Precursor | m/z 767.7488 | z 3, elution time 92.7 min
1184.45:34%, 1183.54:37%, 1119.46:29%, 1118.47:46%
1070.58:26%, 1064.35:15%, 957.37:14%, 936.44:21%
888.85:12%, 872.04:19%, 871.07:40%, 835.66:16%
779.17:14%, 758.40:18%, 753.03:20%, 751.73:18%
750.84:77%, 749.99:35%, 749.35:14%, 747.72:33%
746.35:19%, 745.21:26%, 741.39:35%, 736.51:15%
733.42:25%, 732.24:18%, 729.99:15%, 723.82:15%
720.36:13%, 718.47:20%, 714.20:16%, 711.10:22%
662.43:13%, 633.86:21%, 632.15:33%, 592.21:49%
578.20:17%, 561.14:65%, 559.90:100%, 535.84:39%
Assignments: y9++ at 559.90, y4 at 561.14, b10++ at 592.21, y9 at 1118.47, b15++ at 871.07, b9++ at 535.84, b10 at 1183.54, b10 M+1 at 1184.45, y5 at 632.15, y9 M+1 at 1119.46, y6 at 745.21, b9 at 1070.58, b14++ at 835.66, b18++ at 1064.35, b8 at 957.37, b13++ at 779.17
Candidate peptides:
#1 [+57.0215]-KVDVLSEELLPYIIAEQER | doubtful, 30%
#2 something else | leaning, 70%

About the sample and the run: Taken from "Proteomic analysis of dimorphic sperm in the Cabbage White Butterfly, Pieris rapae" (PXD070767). The sample comes from Pieris rapae rapae. Conditions of this sample: health: wild-caught adult male. Cleavage enzyme: trypsin. How were the spectra acquired? On Orbitrap Fusion Lumos, using CID. Expect fragment mass errors of up to 0.5 m/z.